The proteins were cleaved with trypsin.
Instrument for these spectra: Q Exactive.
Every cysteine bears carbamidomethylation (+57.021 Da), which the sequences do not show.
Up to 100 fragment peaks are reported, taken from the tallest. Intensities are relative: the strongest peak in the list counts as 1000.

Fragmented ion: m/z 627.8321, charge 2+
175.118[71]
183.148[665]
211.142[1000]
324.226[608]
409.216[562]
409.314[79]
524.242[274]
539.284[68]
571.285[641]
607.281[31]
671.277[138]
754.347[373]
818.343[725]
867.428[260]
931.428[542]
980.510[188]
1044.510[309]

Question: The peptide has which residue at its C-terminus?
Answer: Arginine, R.

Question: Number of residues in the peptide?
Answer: The peptide is 10 residues long.

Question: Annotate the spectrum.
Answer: 175.12 (y1 +R), 409.22 (y3 +SF), 524.24 (y4 +D), 671.28 (y5 +M[+15.9949]), 818.34 (y6 +F), 931.43 (y7 +I), 1044.51 (y8 +L), 571.29 (y9 2+ +P), 211.14 (b2 +LP), 324.23 (b3 +L), 607.28 (y5-CH4SO), 754.35 (y6-CH4SO), 867.43 (y7-CH4SO), 980.51 (y8-CH4SO), 539.28 (y9-CH4SO 2+), 183.15 (a2)

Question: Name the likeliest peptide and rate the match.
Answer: LPLIFM[+15.9949]DSFR [99%]

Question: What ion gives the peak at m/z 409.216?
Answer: The identity of the m/z 409.216 peak is y3: the last 3 residues (SFR), charge 1+.